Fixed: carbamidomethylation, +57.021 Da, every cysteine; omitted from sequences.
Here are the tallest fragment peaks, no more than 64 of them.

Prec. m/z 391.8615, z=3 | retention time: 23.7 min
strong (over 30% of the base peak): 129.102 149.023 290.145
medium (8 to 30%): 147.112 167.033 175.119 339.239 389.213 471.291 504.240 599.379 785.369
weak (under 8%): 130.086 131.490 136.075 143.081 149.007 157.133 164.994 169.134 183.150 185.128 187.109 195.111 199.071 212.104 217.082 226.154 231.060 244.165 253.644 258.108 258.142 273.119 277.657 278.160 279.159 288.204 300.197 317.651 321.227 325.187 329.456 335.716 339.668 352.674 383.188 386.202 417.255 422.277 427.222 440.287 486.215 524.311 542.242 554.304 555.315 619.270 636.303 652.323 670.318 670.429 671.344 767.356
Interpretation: KPITDDDVDR (99%)
Modifications: none; Chemical formula: C48H80N14O20; Calculated mass: 1172.5673 Da; Measured neutral mass: 1172.563 Da
Peak assignments: y1 = 175.119 | y3 2+ = 195.111 | b2 = 226.154 | y2-NH3 = 273.119 | b5 2+ = 278.160 | y2 = 290.145 | b3-H2O = 321.227 | b3 = 339.239 | y3 = 389.213 | b4-H2O = 422.277 | b4 = 440.287 | y4 = 504.240 | int(PITDD) = 542.242 | b5 = 555.315 | y5 = 619.270 | b6-H2O = 652.323 | b7-H2O = 767.356 | b7 = 785.369

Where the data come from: The sample was taken from Cricetulus griseus. Recorded for this sample: strain: CHO-K1 (monoclonal antibody producing); material: cells; medium: SFM-II; treatment: temperature shift to 31 °C. Peptides were produced with trypsin as the protease. MS instrument: Orbitrap Eclipse | fragmentation: HCD.